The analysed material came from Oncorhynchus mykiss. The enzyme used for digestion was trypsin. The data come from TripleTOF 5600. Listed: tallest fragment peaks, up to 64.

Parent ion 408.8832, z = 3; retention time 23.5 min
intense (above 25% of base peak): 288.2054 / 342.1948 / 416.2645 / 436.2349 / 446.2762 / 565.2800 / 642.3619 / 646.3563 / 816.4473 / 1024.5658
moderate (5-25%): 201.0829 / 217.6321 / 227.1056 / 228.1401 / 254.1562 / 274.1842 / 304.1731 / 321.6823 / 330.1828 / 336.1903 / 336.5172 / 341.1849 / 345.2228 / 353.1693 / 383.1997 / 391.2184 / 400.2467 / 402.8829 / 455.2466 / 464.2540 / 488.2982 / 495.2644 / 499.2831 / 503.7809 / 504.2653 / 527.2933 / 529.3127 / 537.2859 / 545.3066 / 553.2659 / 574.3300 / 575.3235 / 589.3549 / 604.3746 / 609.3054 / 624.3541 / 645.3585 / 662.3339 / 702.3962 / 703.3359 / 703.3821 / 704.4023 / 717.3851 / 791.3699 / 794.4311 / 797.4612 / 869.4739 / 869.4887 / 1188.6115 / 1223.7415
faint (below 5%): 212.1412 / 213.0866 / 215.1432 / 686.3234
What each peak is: 288.2054 [y2 +LR] | 416.2645 [y3 +Q] | 545.3066 [y4 +E] | 642.3619 [y5 +P] | 321.6823 [y5²⁺] | 464.2540 [y7²⁺ +RE] | 1024.5658 [y8 +P] | 527.2933 [y4-H2O] | 624.3541 [y5-H2O] | 455.2466 [y7-H2O²⁺] | 503.7809 [y8-H2O²⁺] | 504.2653 [y8-NH3²⁺] | 436.2349 [b4-H2O] | 565.2800 [b5-H2O] | 662.3339 [b6-H2O] | 791.3699 [b7-H2O] | 402.8829 [p-H2O³⁺] | 227.1056 [int. EP] | 609.3054 [int. PREPE]
Proposed peptide: EAPREPEQLR (prob. 0.99)
Modifications: none
Formula: C51H85N17O18
Monoisotopic mass: 1223.6258 Da
Error: +1.6 ppm
Intensity explained: 44%
Bonds covered: 6 of 9
Precursor neutral mass: 1223.628 Da